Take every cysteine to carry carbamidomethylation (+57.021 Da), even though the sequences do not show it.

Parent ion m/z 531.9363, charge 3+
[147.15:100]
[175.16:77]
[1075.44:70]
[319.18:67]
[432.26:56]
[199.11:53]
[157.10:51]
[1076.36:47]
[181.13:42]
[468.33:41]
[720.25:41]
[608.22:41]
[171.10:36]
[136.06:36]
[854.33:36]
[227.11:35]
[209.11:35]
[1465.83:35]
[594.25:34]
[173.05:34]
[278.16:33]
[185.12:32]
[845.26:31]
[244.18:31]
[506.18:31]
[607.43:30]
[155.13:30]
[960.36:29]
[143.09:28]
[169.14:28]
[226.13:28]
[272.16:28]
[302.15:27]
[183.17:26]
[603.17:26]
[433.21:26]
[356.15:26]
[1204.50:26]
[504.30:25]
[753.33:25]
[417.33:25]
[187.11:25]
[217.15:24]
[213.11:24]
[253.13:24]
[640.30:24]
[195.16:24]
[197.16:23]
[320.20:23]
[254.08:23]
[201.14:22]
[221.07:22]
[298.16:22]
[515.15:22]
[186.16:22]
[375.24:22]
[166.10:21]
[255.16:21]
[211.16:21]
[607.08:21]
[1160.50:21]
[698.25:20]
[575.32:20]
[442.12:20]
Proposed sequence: KDDFSRVPEELMK
Certainty: high
Monoisotopic mass: 1592.7868 Da; Precursor mass error: +0.1 ppm; Protein's organism: Escherichia coli; Neutral mass: 1592.787 Da; Residues whose order the peaks leave open: D3-F4, S5-R6, V7-L11
Explained peaks: y_1 at 147.15, b_2-H2O at 226.13, b_2-NH3 at 227.11, b_2 at 244.18, y_2 at 278.16, b_6^2 at 375.24, b_4 at 506.18, b_5-H2O at 575.32, y_12 at 1465.83

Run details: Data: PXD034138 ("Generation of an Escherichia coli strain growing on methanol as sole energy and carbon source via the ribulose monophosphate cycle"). In terms of species, the sample is from Escherichia coli. Recorded for this sample: material: cells. The enzyme used for digestion was trypsin. Run on Orbitrap Fusion Lumos. Low-resolution MS/MS; allow 0.5 m/z on fragment masses.